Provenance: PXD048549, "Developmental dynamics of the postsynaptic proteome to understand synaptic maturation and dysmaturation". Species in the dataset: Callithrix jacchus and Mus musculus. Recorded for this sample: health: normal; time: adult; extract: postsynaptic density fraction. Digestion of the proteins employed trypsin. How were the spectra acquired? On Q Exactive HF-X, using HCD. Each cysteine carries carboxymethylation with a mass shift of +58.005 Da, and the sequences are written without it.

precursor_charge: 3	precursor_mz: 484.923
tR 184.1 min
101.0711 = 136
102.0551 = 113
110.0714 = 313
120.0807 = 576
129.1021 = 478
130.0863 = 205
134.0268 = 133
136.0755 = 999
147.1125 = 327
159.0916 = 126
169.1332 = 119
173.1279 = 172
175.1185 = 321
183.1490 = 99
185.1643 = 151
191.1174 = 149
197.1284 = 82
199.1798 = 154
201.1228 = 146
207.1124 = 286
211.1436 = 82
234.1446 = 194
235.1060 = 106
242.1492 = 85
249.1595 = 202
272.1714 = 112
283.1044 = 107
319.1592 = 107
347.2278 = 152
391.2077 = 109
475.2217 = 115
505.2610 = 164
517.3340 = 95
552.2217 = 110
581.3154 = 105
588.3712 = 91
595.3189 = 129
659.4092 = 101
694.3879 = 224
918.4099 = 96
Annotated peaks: 102.0551 imm(E), 110.0714 imm(H), 129.1021 y1-18, 130.0863 y1-17, 147.1125 y1, 169.1332 a2, 197.1284 b2, 234.1446 y2, 242.1492 internal AAV, 347.2278 y3, 391.2077 b4, 517.3340 y5, 552.2217 b5, 588.3712 y6, 659.4092 y7, 918.4099 b9-18
Shortlist: {"PVGHCLEAAAVLSK": 0.99}
Modified residues: only the fixed ones
Formula: C63H105N17O20S
Calculated mass: 1451.7442 Da
Bonds covered: 9 of 13
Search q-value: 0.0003
Neutral mass: 1451.747 Da
Residues whose order the peaks leave open: P1-V2, G3-H4, L6-E7, A10-V11